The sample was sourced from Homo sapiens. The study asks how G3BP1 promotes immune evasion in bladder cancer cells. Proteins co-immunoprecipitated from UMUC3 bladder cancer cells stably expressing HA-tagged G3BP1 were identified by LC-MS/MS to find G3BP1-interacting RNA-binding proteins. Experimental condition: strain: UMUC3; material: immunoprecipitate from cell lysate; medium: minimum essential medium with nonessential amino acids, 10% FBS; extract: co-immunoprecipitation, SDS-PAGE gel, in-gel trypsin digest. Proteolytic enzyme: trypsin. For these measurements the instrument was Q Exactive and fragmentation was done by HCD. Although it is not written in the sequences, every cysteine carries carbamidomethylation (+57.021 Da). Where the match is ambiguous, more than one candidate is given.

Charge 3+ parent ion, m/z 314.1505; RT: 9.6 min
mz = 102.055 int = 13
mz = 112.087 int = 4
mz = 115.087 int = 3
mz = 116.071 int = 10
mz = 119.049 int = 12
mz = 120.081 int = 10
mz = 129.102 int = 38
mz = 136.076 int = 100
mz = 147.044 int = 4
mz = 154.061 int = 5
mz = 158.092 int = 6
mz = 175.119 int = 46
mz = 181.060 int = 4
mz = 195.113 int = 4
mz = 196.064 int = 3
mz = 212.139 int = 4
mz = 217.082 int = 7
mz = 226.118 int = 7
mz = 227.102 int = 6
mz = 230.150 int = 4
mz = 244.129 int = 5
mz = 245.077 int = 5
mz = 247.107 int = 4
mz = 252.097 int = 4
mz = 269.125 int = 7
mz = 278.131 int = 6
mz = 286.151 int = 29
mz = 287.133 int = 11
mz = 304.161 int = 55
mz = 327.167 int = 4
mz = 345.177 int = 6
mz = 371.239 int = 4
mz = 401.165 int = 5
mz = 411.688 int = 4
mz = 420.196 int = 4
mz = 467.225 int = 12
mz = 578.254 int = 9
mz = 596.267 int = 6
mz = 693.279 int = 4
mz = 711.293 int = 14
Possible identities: {"TKDEYER": "near certain"}
Chemical formula: C39H61N11O16
Calculated mass: 939.4298 Da
Precursor mass error: -0.1 ppm
Termini: one end was not made by the enzyme
Order taken from the database: none
Explained peaks:
mz = 102.055 int = 13 ion = imm E
mz = 112.087 int = 4 ion = imm R-NH3
mz = 115.087 int = 3 ion = n/a
mz = 116.071 int = 10 ion = n/a
mz = 119.049 int = 12 ion = n/a
mz = 120.081 int = 10 ion = n/a
mz = 129.102 int = 38 ion = n/a
mz = 136.076 int = 100 ion = imm Y
mz = 147.044 int = 4 ion = n/a
mz = 154.061 int = 5 ion = n/a
mz = 158.092 int = 6 ion = y(1)-NH3+
mz = 175.119 int = 46 ion = y(1)+
mz = 181.060 int = 4 ion = n/a
mz = 195.113 int = 4 ion = n/a
mz = 196.064 int = 3 ion = n/a
mz = 212.139 int = 4 ion = b(2)-H2O+
mz = 217.082 int = 7 ion = DE-CO internal
mz = 226.118 int = 7 ion = n/a
mz = 227.102 int = 6 ion = n/a
mz = 230.150 int = 4 ion = b(2)+
mz = 244.129 int = 5 ion = KD internal
mz = 245.077 int = 5 ion = DE internal
mz = 247.107 int = 4 ion = n/a
mz = 252.097 int = 4 ion = n/a
mz = 269.125 int = 7 ion = n/a
mz = 278.131 int = 6 ion = n/a
mz = 286.151 int = 29 ion = y(2)-H2O+
mz = 287.133 int = 11 ion = y(2)-NH3+
mz = 304.161 int = 55 ion = y(2)+
mz = 327.167 int = 4 ion = b(3)-H2O+
mz = 345.177 int = 6 ion = b(3)+
mz = 371.239 int = 4 ion = n/a
mz = 401.165 int = 5 ion = n/a
mz = 411.688 int = 4 ion = y(6)-NH3++
mz = 420.196 int = 4 ion = y(6)++
mz = 467.225 int = 12 ion = y(3)+
mz = 578.254 int = 9 ion = y(4)-H2O+
mz = 596.267 int = 6 ion = y(4)+
mz = 693.279 int = 4 ion = y(5)-H2O+
mz = 711.293 int = 14 ion = y(5)+